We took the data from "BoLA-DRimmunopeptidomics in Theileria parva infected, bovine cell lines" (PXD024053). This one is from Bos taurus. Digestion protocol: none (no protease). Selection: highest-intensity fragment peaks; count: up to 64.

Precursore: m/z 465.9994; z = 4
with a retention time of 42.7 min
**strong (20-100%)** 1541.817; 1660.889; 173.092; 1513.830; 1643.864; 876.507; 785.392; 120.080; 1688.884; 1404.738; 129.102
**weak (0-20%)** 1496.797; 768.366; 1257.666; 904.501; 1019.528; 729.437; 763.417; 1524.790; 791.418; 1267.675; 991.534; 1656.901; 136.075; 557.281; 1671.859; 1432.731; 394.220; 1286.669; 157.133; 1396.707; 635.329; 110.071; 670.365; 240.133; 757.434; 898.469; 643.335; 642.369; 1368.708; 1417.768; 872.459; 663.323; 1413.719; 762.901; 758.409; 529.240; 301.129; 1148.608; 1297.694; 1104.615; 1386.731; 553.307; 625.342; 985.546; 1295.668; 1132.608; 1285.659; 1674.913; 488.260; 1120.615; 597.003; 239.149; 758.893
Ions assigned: 173.09: y2 +PG; 394.22: b3 +KQH; 557.28: b4 +Y; 670.37: b5 +I; 785.39: b6 +D; 898.47: b7 +L; 1297.69: b10 +KDR; 1541.82: b12 +PF; 1688.88: b13 +F; 239.15: b2-H2O; 240.13: b2-NH3; 120.08: b2-H2O²⁺; 768.37: b6-NH3; 1524.79: b12-NH3; 762.90: b12-NH3²⁺; 1671.86: b13-NH3; 642.37: a5; 1513.83: a12; 1660.89: a13; 529.24: int HYID; 110.07: H immonium; 136.08: Y immonium
Ranking: {"KQHYIDLKDRPFFPG": "very high"}
PTMs: none | Chemical formula: C88H129N23O22 | Calculated mass: 1859.9683 Da | Cleavages seen: 8 of 14 | Source protein: Nucleoside diphosphate kinase B (NME2, Q3T0Q4) | Protein positions: 49-63 | Measured neutral mass: 1859.968 Da